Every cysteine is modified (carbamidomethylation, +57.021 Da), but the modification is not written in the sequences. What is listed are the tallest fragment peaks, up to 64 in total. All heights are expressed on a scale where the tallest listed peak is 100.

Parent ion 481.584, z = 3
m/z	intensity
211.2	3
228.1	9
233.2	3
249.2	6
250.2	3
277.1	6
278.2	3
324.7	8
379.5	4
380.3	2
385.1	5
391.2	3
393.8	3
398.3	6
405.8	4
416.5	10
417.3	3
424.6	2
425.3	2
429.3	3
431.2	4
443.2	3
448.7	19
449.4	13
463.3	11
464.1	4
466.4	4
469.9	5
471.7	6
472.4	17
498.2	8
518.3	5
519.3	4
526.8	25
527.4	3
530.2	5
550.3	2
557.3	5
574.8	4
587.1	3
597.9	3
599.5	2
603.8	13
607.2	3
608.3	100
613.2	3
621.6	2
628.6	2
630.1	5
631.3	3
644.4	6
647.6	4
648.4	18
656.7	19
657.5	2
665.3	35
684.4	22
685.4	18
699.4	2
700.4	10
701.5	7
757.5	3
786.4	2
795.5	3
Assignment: LNYGVTFPMHQK(+8)
Estimated confidence: confident
Other candidates: none close
Mods: a heavy SILAC label on K12
Theoretical neutral mass: 1441.7268 Da
Explained intensity: 41%
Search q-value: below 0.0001
Protein match: Glutathione peroxidase homolog BsaA (bsaA, P64290)
Residues: 84-95
Measured neutral mass: 1441.730 Da
Peak annotations: y7++ (448.7), y9++ (526.8), y10++ (608.3), y11++ (665.3), b2 (228.1), b3 (391.2), b6++ or y5++ (324.7), y5 or b6 (648.4)

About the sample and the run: In terms of species, the sample is from Staphylococcus aureus subsp. aureus str. Newman. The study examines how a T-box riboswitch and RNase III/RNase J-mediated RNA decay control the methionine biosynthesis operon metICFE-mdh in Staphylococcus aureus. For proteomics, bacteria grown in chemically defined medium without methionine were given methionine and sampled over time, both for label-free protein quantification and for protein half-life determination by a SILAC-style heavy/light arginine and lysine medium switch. Digest: trypsin. Frag. method: CID. The fragment scans are low resolution (about ±0.5 m/z).